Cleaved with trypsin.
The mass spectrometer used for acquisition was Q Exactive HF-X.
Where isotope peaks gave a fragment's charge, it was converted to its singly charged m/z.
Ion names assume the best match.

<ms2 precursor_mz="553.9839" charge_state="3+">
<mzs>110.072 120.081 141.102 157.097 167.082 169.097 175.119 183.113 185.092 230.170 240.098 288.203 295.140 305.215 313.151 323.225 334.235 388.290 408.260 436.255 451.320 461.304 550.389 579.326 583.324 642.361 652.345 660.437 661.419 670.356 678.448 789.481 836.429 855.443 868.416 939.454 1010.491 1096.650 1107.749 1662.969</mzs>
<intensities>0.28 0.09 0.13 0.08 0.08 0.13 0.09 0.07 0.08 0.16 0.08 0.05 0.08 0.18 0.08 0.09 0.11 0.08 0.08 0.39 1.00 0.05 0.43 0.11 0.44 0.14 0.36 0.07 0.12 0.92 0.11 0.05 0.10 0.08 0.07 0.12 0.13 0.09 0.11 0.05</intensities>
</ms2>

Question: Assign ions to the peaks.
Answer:
- 120.081: immonium F
- 157.097: int. SP-CO
- 167.082: int. SP-H2O
- 185.092: int. SP
- 295.140: int. PSQ-H2O
- 305.215: whole tag
- 313.151: int. PSQ
- 408.260: a1
- 436.255: b1
- 451.320: y1
- 550.389: y2
- 583.324: b2
- 642.361: a3
- 652.345: b3-H2O
- 660.437: y3-H2O
- 661.419: y3-NH3
- 670.356: b3
- 678.448: y3
- 789.481: y4-NH3
- 836.429: b5-H2O

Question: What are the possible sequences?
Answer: (tmtpro)-MFSPSQQVK(tmtpro) - 99%

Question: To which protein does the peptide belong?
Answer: Pleckstrin homology domain-containing family A member 7 isoform X1 (PLEKHA7, A0A9F5N3U3), residues 657 to 665.

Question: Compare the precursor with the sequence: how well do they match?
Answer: The deviation from the calculated m/z of 553.9843 is -0.7 ppm.

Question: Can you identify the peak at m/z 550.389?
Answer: The signal at m/z 550.389 is annotated y2: the last 2 residues (VK), charge 1+.